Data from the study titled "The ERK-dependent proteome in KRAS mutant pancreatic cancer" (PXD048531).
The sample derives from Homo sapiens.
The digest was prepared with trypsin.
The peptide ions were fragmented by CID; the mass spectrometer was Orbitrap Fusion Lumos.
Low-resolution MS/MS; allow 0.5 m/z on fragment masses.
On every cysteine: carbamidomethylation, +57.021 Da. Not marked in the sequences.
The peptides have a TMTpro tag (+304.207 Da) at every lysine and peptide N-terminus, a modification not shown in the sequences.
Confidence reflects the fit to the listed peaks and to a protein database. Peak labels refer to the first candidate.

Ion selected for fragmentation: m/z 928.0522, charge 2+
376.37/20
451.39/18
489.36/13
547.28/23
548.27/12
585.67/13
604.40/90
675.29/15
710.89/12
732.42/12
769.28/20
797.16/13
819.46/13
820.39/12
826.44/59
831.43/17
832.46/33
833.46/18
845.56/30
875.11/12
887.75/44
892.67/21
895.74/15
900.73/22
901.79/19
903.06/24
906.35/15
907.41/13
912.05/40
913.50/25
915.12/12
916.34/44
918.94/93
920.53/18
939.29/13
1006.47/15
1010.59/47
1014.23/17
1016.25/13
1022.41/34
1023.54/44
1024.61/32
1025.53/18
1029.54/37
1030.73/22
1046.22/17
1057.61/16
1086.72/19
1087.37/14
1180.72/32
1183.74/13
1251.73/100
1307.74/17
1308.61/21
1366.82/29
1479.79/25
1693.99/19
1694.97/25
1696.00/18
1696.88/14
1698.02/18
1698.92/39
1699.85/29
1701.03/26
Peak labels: 376.37 [b(1)], 489.36 [b(2)], 604.40 [b(3)], 675.29 [b(4)], 732.42 [b(5)], 769.28 [y(7)], 826.44 [y(8)], 845.56 [b(6)], 916.34 [b(7)], 918.94 [p-H2O²⁺], 1010.59 [y(10)], 1029.54 [b(8)], 1030.73 [b(8) isotope], 1086.72 [b(9)], 1180.72 [y(12)], 1183.74 [b(10)], 1251.73 [y(13)], 1366.82 [y(14)], 1479.79 [y(15)]
Top hit: ALDAGLALGPSSPLLR (very high)
Chemical formula: C77[13C]7H144N20[15N]2O24
Mass error: -0.0 ppm
Explained intensity: 44%
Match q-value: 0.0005
Protein match: BLOC-2 complex member HPS6 (HPS6, Q86YV9)
Taxon: Homo sapiens
Residues the ladder does not order: S11-R16